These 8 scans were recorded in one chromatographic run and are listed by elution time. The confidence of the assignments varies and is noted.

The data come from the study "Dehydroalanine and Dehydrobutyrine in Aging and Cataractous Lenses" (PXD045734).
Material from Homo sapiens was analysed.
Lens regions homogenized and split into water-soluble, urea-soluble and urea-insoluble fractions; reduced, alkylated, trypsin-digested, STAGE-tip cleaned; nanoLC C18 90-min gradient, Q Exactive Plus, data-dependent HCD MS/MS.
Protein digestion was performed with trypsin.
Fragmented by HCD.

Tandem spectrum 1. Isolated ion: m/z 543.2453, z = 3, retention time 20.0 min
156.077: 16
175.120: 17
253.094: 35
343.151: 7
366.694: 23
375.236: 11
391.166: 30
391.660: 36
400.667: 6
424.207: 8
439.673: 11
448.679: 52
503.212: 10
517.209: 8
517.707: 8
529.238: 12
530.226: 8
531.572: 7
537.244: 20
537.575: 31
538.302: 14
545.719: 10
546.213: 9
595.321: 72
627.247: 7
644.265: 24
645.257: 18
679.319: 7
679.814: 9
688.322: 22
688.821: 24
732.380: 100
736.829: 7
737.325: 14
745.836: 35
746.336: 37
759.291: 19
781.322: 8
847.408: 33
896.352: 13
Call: HN[Deamidated]ERQDDHGYISR (0.98)
Protein match: Alpha-crystallin A chain (CRYAA, P02489)
Stretches of unproven order: E3-D6, I11-S12
Peak assignments:
156.077: 16 [?]
175.120: 17 [y1]
253.094: 35 [b2]
343.151: 7 [?]
366.694: 23 [y6²⁺]
375.236: 11 [y3]
391.166: 30 [b6²⁺]
391.660: 36 [?]
400.667: 6 [?]
424.207: 8 [y7²⁺]
439.673: 11 [b7-H2O²⁺]
448.679: 52 [b7²⁺]
503.212: 10 [?]
517.209: 8 [b8²⁺]
517.707: 8 [b8²⁺ M+1]
529.238: 12 [internal N[Deamidated]ERQ]
530.226: 8 [?]
531.572: 7 [?]
537.244: 20 [p-H2O³⁺]
537.575: 31 [p-NH3³⁺]
538.302: 14 [y4]
545.719: 10 [b9²⁺]
546.213: 9 [?]
595.321: 72 [y5]
627.247: 7 [b10²⁺]
644.265: 24 [?]
645.257: 18 [?]
679.319: 7 [y11-H2O²⁺]
679.814: 9 [y11-NH3²⁺]
688.322: 22 [y11²⁺]
688.821: 24 [y11²⁺ M+1]
732.380: 100 [y6]
736.829: 7 [y12-H2O²⁺]
737.325: 14 [y12-NH3²⁺]
745.836: 35 [y12²⁺]
746.336: 37 [y12²⁺ M+1]
759.291: 19 [?]
781.322: 8 [b6]
847.408: 33 [y7]
896.352: 13 [b7]

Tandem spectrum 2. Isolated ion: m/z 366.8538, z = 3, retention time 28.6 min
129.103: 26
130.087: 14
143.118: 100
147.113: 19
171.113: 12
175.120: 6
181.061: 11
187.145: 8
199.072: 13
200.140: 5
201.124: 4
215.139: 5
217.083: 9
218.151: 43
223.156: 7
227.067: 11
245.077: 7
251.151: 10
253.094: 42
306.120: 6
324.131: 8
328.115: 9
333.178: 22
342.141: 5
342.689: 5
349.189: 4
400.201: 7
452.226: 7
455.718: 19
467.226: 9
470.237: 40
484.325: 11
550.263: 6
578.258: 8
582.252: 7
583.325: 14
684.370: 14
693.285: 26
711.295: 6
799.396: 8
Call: GLEN[Deamidated]TLHDAK (0.99)
Protein match: Phakinin (BFSP2, Q13515)
Stretches of unproven order: G1-L2
Peak assignments:
129.103: 26 [y1-H2O]
130.087: 14 [y1-NH3]
143.118: 100 [a2]
147.113: 19 [y1]
171.113: 12 [b2]
175.120: 6 [?]
181.061: 11 [?]
187.145: 8 [internal TL-CO]
199.072: 13 [internal N[Deamidated]T-H2O]
200.140: 5 [y2-H2O]
201.124: 4 [y2-NH3]
215.139: 5 [internal TL]
217.083: 9 [internal N[Deamidated]T]
218.151: 43 [y2]
223.156: 7 [internal LH-CO]
227.067: 11 [internal EN[Deamidated]-H2O]
245.077: 7 [internal EN[Deamidated]]
251.151: 10 [internal LH]
253.094: 42 [internal HD]
306.120: 6 [?]
324.131: 8 [internal HDA]
328.115: 9 [?]
333.178: 22 [y3]
342.141: 5 [?]
342.689: 5 [y6²⁺]
349.189: 4 [?]
400.201: 7 [y7²⁺]
452.226: 7 [y4-H2O]
455.718: 19 [y8-H2O²⁺]
467.226: 9 [internal N[Deamidated]TLH]
470.237: 40 [y4]
484.325: 11 [?]
550.263: 6 [?]
578.258: 8 [?]
582.252: 7 [?]
583.325: 14 [y5]
684.370: 14 [y6]
693.285: 26 [?]
711.295: 6 [?]
799.396: 8 [y7]

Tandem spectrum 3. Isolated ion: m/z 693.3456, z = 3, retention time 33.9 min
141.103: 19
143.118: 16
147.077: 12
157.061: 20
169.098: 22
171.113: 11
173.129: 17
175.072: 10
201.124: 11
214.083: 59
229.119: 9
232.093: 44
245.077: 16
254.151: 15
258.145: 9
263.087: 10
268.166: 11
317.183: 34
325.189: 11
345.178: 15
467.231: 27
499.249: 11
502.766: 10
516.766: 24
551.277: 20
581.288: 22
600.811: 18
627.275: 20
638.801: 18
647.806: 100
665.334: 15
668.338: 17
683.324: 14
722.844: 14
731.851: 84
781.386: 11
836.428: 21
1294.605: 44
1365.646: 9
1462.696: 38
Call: SSGLATVPAPGLERDHGAVED (0.90)
Protein match: Phakinin (BFSP2, Q13515)
Stretches of unproven order: A5-T6, P10-D15, H16-V19, E20-D21
Peak assignments:
141.103: 19 [internal PA-CO]
143.118: 16 [internal GL-CO]
147.077: 12 [a2]
157.061: 20 [b2-H2O]
169.098: 22 [internal PA]
171.113: 11 [internal GL]
173.129: 17 [internal TV-CO]
175.072: 10 [b2]
201.124: 11 [internal TV]
214.083: 59 [b3-H2O]
229.119: 9 [internal VE]
232.093: 44 [b3]
245.077: 16 [y2-H2O]
254.151: 15 [?]
258.145: 9 [internal SGL]
263.087: 10 [y2]
268.166: 11 [internal VPA]
317.183: 34 [a4]
325.189: 11 [?]
345.178: 15 [b4]
467.231: 27 [?]
499.249: 11 [b6-H2O]
502.766: 10 [?]
516.766: 24 [?]
551.277: 20 [?]
581.288: 22 [?]
600.811: 18 [?]
627.275: 20 [y6]
638.801: 18 [y12-H2O²⁺]
647.806: 100 [y12²⁺]
665.334: 15 [?]
668.338: 17 [internal PGLERD]
683.324: 14 [y13²⁺]
722.844: 14 [y14-H2O²⁺]
731.851: 84 [y14²⁺]
781.386: 11 [y15²⁺]
836.428: 21 [?]
1294.605: 44 [y12]
1365.646: 9 [y13]
1462.696: 38 [y14]

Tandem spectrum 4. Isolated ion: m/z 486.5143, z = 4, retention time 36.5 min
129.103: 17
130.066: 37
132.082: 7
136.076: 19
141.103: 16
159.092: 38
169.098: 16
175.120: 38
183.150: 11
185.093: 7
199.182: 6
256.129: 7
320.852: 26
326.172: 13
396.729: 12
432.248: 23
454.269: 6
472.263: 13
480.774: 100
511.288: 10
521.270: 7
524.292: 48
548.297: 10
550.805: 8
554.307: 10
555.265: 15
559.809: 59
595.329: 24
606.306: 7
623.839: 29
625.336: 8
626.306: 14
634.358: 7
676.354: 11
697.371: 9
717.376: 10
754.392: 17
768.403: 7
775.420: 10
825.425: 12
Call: [Carbamidomethyl]-KPIDWGAASPAVQSFRR (0.40); else KPID[Carbamidomethyl]WGAASPAVQSFRR (0.30); else other (0.30)
The site of the modification is ambiguous.
Peak assignments (first sequence):
129.103: 17 [?]
130.066: 37 [?]
132.082: 7 [?]
136.076: 19 [?]
141.103: 16 [internal PA-CO]
159.092: 38 [imm. W]
169.098: 16 [internal PA]
175.120: 38 [y1]
183.150: 11 [?]
185.093: 7 [internal SP]
199.182: 6 [?]
256.129: 7 [internal ASP]
320.852: 26 [y8³⁺]
326.172: 13 [internal PID]
396.729: 12 [y6²⁺]
432.248: 23 [y7²⁺]
454.269: 6 [?]
472.263: 13 [y8-NH3²⁺]
480.774: 100 [y8²⁺]
511.288: 10 [b4]
521.270: 7 [?]
524.292: 48 [y9²⁺]
548.297: 10 [y4-NH3]
550.805: 8 [y10-H2O²⁺]
554.307: 10 [?]
555.265: 15 [?]
559.809: 59 [y10²⁺]
595.329: 24 [y11²⁺]
606.306: 7 [?]
623.839: 29 [y12²⁺]
625.336: 8 [?]
626.306: 14 [?]
634.358: 7 [?]
676.354: 11 [y5-NH3]
697.371: 9 [b5]
717.376: 10 [?]
754.392: 17 [b6]
768.403: 7 [?]
775.420: 10 [y6-NH3]
825.425: 12 [b7]

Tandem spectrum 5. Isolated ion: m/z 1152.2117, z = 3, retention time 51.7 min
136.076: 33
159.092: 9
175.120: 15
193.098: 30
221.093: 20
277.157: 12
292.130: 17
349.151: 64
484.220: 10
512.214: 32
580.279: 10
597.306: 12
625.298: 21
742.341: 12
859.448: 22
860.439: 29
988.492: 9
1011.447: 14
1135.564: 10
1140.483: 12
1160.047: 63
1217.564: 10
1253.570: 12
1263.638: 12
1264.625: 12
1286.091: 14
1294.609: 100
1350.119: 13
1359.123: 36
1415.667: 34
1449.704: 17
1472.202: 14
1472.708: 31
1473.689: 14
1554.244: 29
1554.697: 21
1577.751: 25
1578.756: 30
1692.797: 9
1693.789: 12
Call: GYQYLLEPGDFRHWNEWGAFQ[Deamidated]PQMQSLR (0.50); else GYQYLLEPGDFRHWNEWGAFQPQ[Deamidated]MQSLR (0.25); else GYQYLLEPGDFRHWNEWGAFQPQMQ[Deamidated]SLR (0.20)
The site of the modification is ambiguous.
Protein match: Beta-crystallin B1 (CRYBB1, P53674)
Peak assignments (first sequence):
136.076: 33 [imm. Y]
159.092: 9 [imm. W]
175.120: 15 [y1]
193.098: 30 [a2]
221.093: 20 [b2]
277.157: 12 [internal YL]
292.130: 17 [internal YQ]
349.151: 64 [b3]
484.220: 10 [a4]
512.214: 32 [b4]
580.279: 10 [?]
597.306: 12 [a5]
625.298: 21 [b5]
742.341: 12 [?]
859.448: 22 [y7]
860.439: 29 [?]
988.492: 9 [y8]
1011.447: 14 [?]
1135.564: 10 [y9]
1140.483: 12 [?]
1160.047: 63 [y18²⁺]
1217.564: 10 [y19²⁺]
1253.570: 12 [?]
1263.638: 12 [y11]
1264.625: 12 [?]
1286.091: 14 [y21-NH3²⁺]
1294.609: 100 [y21²⁺]
1350.119: 13 [y22-H2O²⁺]
1359.123: 36 [y22²⁺]
1415.667: 34 [y23²⁺]
1449.704: 17 [y12]
1472.202: 14 [y24²⁺]
1472.708: 31 [y24²⁺ M+1]
1473.689: 14 [?]
1554.244: 29 [?]
1554.697: 21 [?]
1577.751: 25 [?]
1578.756: 30 [y13]
1692.797: 9 [y14]
1693.789: 12 [y14 M+1]

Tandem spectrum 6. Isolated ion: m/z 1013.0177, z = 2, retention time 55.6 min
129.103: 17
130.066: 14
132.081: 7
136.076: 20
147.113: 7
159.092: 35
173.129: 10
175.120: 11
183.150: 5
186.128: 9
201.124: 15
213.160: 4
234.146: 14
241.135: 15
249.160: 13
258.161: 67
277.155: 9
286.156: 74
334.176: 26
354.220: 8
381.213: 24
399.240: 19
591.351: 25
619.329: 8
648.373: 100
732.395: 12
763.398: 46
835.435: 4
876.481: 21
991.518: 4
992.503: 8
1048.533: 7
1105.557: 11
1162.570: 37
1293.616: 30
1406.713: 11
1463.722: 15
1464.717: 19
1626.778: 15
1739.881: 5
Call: WVLYGLMGGGDIN[Deamidated]GPLFSK (0.99)
Protein match: Quinone oxidoreductase PIG3 (TP53I3, Q53FA7)
Stretches of unproven order: W1-V2, P15-L16
Peak assignments:
129.103: 17 [y1-H2O]
130.066: 14 [?]
132.081: 7 [?]
136.076: 20 [imm. Y]
147.113: 7 [y1]
159.092: 35 [imm. W]
173.129: 10 [?]
175.120: 11 [?]
183.150: 5 [?]
186.128: 9 [?]
201.124: 15 [?]
213.160: 4 [internal VL]
234.146: 14 [y2]
241.135: 15 [?]
249.160: 13 [internal LY-CO]
258.161: 67 [a2]
277.155: 9 [internal LY]
286.156: 74 [b2]
334.176: 26 [internal LYG]
354.220: 8 [?]
381.213: 24 [y3]
399.240: 19 [b3]
591.351: 25 [y5]
619.329: 8 [b5]
648.373: 100 [y6]
732.395: 12 [?]
763.398: 46 [y7]
835.435: 4 [?]
876.481: 21 [y8]
991.518: 4 [y9]
992.503: 8 [?]
1048.533: 7 [y10]
1105.557: 11 [y11]
1162.570: 37 [y12]
1293.616: 30 [y13]
1406.713: 11 [y14]
1463.722: 15 [y15]
1464.717: 19 [y15 M+1]
1626.778: 15 [y16]
1739.881: 5 [y17]

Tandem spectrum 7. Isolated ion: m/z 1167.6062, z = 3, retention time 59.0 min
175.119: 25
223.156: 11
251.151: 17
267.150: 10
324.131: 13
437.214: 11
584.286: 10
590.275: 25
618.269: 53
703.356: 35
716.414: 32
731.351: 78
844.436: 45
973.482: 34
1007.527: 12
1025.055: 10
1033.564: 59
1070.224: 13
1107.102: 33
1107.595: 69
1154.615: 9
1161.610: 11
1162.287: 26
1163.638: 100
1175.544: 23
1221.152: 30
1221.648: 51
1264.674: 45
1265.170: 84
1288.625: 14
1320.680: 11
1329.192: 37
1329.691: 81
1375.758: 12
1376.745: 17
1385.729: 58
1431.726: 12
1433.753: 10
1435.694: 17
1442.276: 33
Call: FFGEHLLESDLFPTSTSLSPFYLRPPSFLR (0.90)
Protein match: Alpha-crystallin B chain (CRYAB, P02511)
Stretches of unproven order: F1-H5, P13-R24, P25-L29
Peak assignments:
175.119: 25 [y1]
223.156: 11 [internal HL-CO]
251.151: 17 [internal HL]
267.150: 10 [a2]
324.131: 13 [internal GEH]
437.214: 11 [internal GEHL]
584.286: 10 [?]
590.275: 25 [a5]
618.269: 53 [b5]
703.356: 35 [a6]
716.414: 32 [y6]
731.351: 78 [b6]
844.436: 45 [b7]
973.482: 34 [b8]
1007.527: 12 [?]
1025.055: 10 [y18-NH3²⁺]
1033.564: 59 [y18²⁺]
1070.224: 13 [?]
1107.102: 33 [y19²⁺]
1107.595: 69 [y19²⁺ M+1]
1154.615: 9 [?]
1161.610: 11 [p-H2O³⁺]
1162.287: 26 [?]
1163.638: 100 [y20²⁺]
1175.544: 23 [b10]
1221.152: 30 [y21²⁺]
1221.648: 51 [y21²⁺ M+1]
1264.674: 45 [y22²⁺]
1265.170: 84 [y22²⁺ M+1]
1288.625: 14 [b11]
1320.680: 11 [y23-NH3²⁺]
1329.192: 37 [y23²⁺]
1329.691: 81 [y23²⁺ M+1]
1375.758: 12 [y11-NH3]
1376.745: 17 [?]
1385.729: 58 [y24²⁺]
1431.726: 12 [?]
1433.753: 10 [y25-NH3²⁺]
1435.694: 17 [b12]
1442.276: 33 [y25²⁺]

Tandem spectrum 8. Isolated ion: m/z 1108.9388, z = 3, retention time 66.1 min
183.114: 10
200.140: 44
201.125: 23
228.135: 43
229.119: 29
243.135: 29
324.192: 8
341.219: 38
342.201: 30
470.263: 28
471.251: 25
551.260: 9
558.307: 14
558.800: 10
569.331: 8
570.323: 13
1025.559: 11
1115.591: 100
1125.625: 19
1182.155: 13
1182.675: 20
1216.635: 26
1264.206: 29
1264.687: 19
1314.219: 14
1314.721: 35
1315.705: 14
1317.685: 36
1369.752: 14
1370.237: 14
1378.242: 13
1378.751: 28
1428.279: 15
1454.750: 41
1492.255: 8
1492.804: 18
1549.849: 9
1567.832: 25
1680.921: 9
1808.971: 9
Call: NLLEVQ[Deamidated]TYISILQQIIHTTPPASIVTSGMR (0.90)
Protein match: Filensin (BFSP1, Q12934)
Stretches of unproven order: N1-L2, T7-Y8, S10-I11, L12-Q13, P20-V25, T26-R30
Peak assignments:
183.114: 10 [internal IS-H2O]
200.140: 44 [a2]
201.125: 23 [internal IS]
228.135: 43 [b2]
229.119: 29 [internal EV]
243.135: 29 [internal LE]
324.192: 8 [b3-NH3]
341.219: 38 [b3]
342.201: 30 [internal LEV]
470.263: 28 [b4]
471.251: 25 [?]
551.260: 9 [y5]
558.307: 14 [y11²⁺]
558.800: 10 [?]
569.331: 8 [b5]
570.323: 13 [?]
1025.559: 11 [y19²⁺]
1115.591: 100 [y11]
1125.625: 19 [y21²⁺]
1182.155: 13 [y22²⁺]
1182.675: 20 [?]
1216.635: 26 [y12]
1264.206: 29 [?]
1264.687: 19 [?]
1314.219: 14 [y24²⁺]
1314.721: 35 [y24²⁺ M+1]
1315.705: 14 [?]
1317.685: 36 [y13]
1369.752: 14 [y25-H2O²⁺]
1370.237: 14 [y25-NH3²⁺]
1378.242: 13 [?]
1378.751: 28 [y25²⁺]
1428.279: 15 [y26²⁺]
1454.750: 41 [y14]
1492.255: 8 [?]
1492.804: 18 [y27²⁺]
1549.849: 9 [?]
1567.832: 25 [y15]
1680.921: 9 [y16]
1808.971: 9 [y17]